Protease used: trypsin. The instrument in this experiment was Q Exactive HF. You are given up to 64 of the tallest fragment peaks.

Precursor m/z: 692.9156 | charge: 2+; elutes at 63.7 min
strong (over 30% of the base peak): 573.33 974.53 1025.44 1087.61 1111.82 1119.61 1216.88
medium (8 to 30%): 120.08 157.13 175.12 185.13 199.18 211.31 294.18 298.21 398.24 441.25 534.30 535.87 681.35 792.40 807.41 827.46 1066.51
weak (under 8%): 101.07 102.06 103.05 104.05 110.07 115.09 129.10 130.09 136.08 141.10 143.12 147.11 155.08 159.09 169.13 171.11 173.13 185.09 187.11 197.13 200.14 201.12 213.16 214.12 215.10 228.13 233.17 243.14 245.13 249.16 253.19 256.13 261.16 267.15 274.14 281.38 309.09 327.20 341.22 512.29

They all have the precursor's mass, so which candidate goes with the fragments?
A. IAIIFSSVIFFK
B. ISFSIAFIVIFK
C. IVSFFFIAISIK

IAIIFSSVIFFK, option A.

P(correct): 99%
Peak identities: 120.08 imm F; 129.10 y1-H2O; 130.09 y1-NH3; 147.11 y1; 157.13 a2; 185.13 b2; 256.13 internal SSV-H2O; 274.14 internal SSV; 294.18 y2; 298.21 b3; 441.25 y3; 827.46 y7; 974.53 y8; 1087.61 y9